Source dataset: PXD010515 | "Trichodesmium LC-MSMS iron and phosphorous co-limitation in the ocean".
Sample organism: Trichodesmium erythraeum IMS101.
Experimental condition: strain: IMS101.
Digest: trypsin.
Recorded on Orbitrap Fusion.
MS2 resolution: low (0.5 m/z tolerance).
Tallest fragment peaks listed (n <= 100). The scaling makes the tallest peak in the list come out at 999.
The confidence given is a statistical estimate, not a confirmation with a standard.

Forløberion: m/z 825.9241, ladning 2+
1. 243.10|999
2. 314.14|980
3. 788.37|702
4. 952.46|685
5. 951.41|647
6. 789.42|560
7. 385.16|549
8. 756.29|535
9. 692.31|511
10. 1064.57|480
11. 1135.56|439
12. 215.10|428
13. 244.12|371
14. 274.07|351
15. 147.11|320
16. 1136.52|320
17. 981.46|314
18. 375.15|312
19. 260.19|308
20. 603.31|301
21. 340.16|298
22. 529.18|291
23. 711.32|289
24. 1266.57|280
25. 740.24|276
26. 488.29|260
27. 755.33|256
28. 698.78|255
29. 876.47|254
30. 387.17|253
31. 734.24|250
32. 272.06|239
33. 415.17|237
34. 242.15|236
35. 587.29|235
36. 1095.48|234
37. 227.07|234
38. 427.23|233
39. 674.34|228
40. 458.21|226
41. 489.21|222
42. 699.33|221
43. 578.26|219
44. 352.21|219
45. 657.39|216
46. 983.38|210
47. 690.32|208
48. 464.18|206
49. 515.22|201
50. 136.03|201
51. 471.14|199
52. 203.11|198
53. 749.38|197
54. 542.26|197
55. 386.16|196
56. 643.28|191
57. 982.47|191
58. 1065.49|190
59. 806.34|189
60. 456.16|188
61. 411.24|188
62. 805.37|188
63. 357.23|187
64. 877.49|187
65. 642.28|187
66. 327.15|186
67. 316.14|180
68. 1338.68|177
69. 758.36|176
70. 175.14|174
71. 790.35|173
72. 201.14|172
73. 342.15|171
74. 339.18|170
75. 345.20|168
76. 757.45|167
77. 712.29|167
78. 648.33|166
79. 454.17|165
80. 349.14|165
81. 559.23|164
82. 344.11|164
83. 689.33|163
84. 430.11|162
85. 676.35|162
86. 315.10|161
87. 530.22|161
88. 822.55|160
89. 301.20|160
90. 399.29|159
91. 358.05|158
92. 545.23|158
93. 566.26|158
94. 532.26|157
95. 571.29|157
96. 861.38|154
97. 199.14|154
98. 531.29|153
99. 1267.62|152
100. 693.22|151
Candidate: LEAAMALYGQDIDIK - almost certain
Modifications: none; Elemental formula: C73H119N17O24S; Calculated monoisotopic mass: 1649.8335 Da; Share of listed intensity explained: 34%; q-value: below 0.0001; Taxon: Trichodesmium erythraeum; Measured neutral mass: 1649.834 Da
Peak annotations:
Y immonium 136.03
y1 147.11
a2 215.10
y2-H2O 242.15
b2 243.10
y2 260.19
b3 314.14
a4 or y3-H2O 357.23
y3 375.15
b4 385.16
b4 isotope 386.16
y4 488.29
a6 559.23
b6 587.29
y5 603.31
y7 788.37
y8 951.41
y9 1064.57
y9 isotope 1065.49
y10 1135.56
y10 isotope 1136.52
y11 1266.57
y11 isotope 1267.62